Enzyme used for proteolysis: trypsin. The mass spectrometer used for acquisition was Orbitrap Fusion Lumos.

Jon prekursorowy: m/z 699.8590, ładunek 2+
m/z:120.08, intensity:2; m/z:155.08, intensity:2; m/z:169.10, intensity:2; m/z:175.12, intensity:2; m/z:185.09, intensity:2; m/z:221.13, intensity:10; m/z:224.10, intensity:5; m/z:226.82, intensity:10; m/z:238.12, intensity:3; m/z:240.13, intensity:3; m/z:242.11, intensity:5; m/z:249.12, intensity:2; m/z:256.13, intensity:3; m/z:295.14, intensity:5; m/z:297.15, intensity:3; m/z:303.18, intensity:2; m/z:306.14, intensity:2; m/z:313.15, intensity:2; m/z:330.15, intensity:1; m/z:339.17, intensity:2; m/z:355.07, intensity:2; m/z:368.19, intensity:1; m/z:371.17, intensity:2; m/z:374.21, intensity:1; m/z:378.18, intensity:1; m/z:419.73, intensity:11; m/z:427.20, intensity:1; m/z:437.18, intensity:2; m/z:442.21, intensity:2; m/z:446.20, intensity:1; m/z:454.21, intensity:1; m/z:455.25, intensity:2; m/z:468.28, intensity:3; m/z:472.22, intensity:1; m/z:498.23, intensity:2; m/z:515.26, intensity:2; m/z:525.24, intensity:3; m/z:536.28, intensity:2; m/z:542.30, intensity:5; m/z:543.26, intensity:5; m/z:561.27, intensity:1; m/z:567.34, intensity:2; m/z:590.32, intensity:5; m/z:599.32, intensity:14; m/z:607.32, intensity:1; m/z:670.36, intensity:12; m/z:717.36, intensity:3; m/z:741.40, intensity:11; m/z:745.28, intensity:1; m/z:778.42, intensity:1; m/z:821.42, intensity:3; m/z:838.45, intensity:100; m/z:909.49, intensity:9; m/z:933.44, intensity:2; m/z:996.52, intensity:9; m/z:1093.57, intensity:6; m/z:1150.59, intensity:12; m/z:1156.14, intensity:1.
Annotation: 120.08 [immonium F], 155.08 [internal GP], 169.10 [internal AP], 175.12 [y1+], 185.09 [internal PS], 221.13 [a2+], 224.10 [internal GPS-H2O], 238.12 [internal PSA-H2O], 240.13 [internal APA], 242.11 [internal GPS], 249.12 [b2+], 256.13 [internal PSA], 297.15 [internal PAAG], 303.18 [y3+], 306.14 [b3+], 313.15 [internal GPSA], 368.19 [internal PAAAG], 374.21 [y4+], 419.73 [y10++], 455.25 [y11++], 472.22 [b5-H2O+], 542.30 [y6+], 543.26 [b6-H2O+], 561.27 [b6+], 599.32 [y7+], 670.36 [y8+], 741.40 [y9+], 821.42 [y10-NH3+], 838.45 [y10+], 909.49 [y11+], 996.52 [y12+], 1093.57 [y13+], 1150.59 [y14+]
Peptide: TFGPSAPAAGPAAAGR, 99%
Mods: none
Formula: C61H95N19O19
Monoisotopic mass: 1397.7052 Da
Explained intensity: 81%
Bonds covered: 12 of 15
Measured neutral mass: 1397.703 Da